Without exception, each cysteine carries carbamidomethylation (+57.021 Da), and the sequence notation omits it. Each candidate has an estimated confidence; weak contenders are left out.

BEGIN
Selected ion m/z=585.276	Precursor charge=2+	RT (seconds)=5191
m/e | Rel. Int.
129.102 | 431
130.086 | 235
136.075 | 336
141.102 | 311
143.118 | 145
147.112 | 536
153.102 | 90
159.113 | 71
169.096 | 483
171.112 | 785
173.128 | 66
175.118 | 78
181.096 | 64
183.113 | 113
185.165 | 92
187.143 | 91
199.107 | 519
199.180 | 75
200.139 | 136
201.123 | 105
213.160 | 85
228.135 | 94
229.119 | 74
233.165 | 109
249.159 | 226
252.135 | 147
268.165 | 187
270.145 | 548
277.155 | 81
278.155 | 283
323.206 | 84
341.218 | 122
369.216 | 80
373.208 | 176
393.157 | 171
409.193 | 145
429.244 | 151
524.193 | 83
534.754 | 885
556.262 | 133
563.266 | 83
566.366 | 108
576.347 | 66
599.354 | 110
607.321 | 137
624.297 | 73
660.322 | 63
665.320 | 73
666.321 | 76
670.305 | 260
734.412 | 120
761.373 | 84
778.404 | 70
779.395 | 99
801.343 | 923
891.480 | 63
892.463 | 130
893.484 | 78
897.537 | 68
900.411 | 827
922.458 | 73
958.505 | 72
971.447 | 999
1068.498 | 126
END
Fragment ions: y1 (147.112) | y2 (278.155) | y3 (409.193) | y4 (556.262) | y5 (670.305) | y6 (801.343) | y7 (900.411) | y8 (971.447) | y9 (1068.498) | y9^2 (534.754) | b2 (199.107) | b3 (270.145) | b4 (369.216) | b7 (761.373) | y1-H2O (129.102) | y1-NH3 (130.086) | b2-H2O (181.096) | b3-H2O (252.135) | a2 (171.112) | a4 (341.218) | internal PA-CO (141.102) | internal PA (169.096) | internal PAV (268.165) | internal MNF (393.157)
Best candidate: TPAVMNFMMK (confidence 0.99)
Modifications: none; Molecular formula: C51H84N12O13S3; Theoretical neutral mass: 1168.5443 Da; Intensity explained: 69%; Backbone bonds with an ion: 9 of 9; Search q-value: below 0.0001; Protein match: Growth hormone-inducible transmembrane protein (Ghitm, G3HLR4); Precursor neutral mass: 1168.537 Da; Stretches of unproven order: none

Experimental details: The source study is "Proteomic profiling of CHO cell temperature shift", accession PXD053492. Species sampled: Cricetulus griseus. Recorded for this sample: strain: CHO-K1 (monoclonal antibody producing); material: cells; medium: SFM-II; treatment: temperature shift to 31 °C. Protease used: trypsin. The instrument was Orbitrap Eclipse, and the fragmentation method was HCD.